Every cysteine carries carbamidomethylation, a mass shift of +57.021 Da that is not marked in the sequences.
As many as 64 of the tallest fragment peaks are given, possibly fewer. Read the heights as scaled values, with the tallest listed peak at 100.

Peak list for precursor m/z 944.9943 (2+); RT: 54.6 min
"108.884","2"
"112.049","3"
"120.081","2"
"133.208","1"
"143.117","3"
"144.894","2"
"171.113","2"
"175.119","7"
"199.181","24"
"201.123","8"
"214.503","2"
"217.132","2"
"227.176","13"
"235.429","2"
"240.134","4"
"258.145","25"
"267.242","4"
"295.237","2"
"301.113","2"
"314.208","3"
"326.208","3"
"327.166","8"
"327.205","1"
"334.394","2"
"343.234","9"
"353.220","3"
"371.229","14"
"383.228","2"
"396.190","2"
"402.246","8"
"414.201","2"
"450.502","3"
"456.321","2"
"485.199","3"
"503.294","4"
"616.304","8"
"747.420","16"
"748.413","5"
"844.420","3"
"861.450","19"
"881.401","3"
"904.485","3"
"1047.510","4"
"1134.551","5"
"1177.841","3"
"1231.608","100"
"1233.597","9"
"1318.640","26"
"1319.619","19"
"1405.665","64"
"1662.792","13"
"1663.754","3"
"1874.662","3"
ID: ILSGLSSPSGENPFTGGIR (0.99)
Elemental formula: C82H133N23O28
Monoisotopic mass: 1887.9690 Da
Mass error: +2.6 ppm
From protein: DNA ligase (ligA, S5ZVM5)
Location: 142-160
Neutral mass: 1887.974 Da
Interpreted peaks:
"108.884","2" [unassigned]
"112.049","3" [unassigned]
"120.081","2" [Imm-F]
"133.208","1" [unassigned]
"143.117","3" [int(GL-CO)]
"144.894","2" [unassigned]
"171.113","2" [int(GL)]
"175.119","7" [y1]
"199.181","24" [a2]
"201.123","8" [int(LS)]
"214.503","2" [unassigned]
"217.132","2" [unassigned]
"227.176","13" [b2]
"235.429","2" [unassigned]
"240.134","4" [int(LSG-H2O)]
"258.145","25" [int(LSG)]
"267.242","4" [unassigned]
"295.237","2" [unassigned]
"301.113","2" [int(GEN)]
"314.208","3" [b3]
"326.208","3" [unassigned]
"327.166","8" [unassigned]
"327.205","1" [unassigned]
"334.394","2" [unassigned]
"343.234","9" [a4]
"353.220","3" [b4-H2O]
"371.229","14" [b4]
"383.228","2" [unassigned]
"396.190","2" [unassigned]
"402.246","8" [y4]
"414.201","2" [unassigned]
"450.502","3" [unassigned]
"456.321","2" [unassigned]
"485.199","3" [int(PSGEN)]
"503.294","4" [y5]
"616.304","8" [y12++]
"747.420","16" [y7]
"748.413","5" [unassigned]
"844.420","3" [unassigned]
"861.450","19" [y8]
"881.401","3" [unassigned]
"904.485","3" [unassigned]
"1047.510","4" [unassigned]
"1134.551","5" [y11]
"1177.841","3" [unassigned]
"1231.608","100" [y12]
"1233.597","9" [unassigned]
"1318.640","26" [y13]
"1319.619","19" [unassigned]
"1405.665","64" [y14]
"1662.792","13" [y17]
"1663.754","3" [unassigned]
"1874.662","3" [unassigned]

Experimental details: The sample: organism: Treponema pedis; material: cell pellet. Proteins were proteolysed with trypsin. Recorded on Q Exactive.